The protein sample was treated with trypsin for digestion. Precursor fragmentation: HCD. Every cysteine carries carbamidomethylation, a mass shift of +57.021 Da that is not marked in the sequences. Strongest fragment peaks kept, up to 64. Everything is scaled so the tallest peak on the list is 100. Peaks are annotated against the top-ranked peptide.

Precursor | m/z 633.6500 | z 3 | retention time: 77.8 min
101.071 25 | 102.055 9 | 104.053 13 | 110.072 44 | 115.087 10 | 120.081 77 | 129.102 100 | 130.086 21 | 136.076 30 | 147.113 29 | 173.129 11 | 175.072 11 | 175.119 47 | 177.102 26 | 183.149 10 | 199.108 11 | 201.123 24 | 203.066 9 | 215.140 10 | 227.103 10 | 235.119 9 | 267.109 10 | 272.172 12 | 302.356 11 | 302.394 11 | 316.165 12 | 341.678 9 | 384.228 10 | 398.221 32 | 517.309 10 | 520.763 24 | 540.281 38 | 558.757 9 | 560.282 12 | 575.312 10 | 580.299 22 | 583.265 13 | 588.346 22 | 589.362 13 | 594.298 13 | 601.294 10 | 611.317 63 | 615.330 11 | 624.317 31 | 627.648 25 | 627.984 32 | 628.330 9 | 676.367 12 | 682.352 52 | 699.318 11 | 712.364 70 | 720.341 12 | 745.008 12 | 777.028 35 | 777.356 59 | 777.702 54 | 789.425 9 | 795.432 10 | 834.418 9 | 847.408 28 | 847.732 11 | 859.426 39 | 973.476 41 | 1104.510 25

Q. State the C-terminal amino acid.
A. The residue is arginine (R).

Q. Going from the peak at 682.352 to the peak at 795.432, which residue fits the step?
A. A difference of 113.080 is observed; it matches leucine or isoleucine (L/I), residue mass 113.084.

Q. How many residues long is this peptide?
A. Number of residues: 16.

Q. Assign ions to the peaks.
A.
| m/z | ion |
|---|---|
| 104.053 | immonium M |
| 110.072 | immonium H |
| 120.081 | immonium F |
| 136.076 | immonium Y |
| 175.072 | a2 |
| 175.119 | y1 |
| 203.066 | b2 |
| 341.678 | b6²⁺ |
| 398.221 | b7²⁺ |
| 520.763 | b9²⁺ |
| 540.281 | y4 |
| 594.298 | b10²⁺ |
| 611.317 | y5 |
| 627.648 | prec-H2O³⁺ |
| 627.984 | prec-NH3³⁺ |
| 682.352 | b6 |
| 712.364 | y6 |
| 789.425 | y13-H2O²⁺ |
| 795.432 | b7 |
| 859.426 | y7 |
| 973.476 | y8 |
| 1104.510 | y9 |

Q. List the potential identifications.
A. DSTKLHLMNFTATYTR
Confidence: 0.99

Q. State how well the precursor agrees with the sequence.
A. The theoretical value, m/z 633.6525, yields a relative error of -3.9 ppm.

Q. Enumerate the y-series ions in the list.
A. y1, y4, y5, y6, y7, y8 and y9.

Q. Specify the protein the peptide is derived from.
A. 5-azacytidine-induced protein 2 (AZI2, Q9H6S1), residues 269 to 284.

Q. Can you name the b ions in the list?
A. b2, b6, b7, b9 and b10.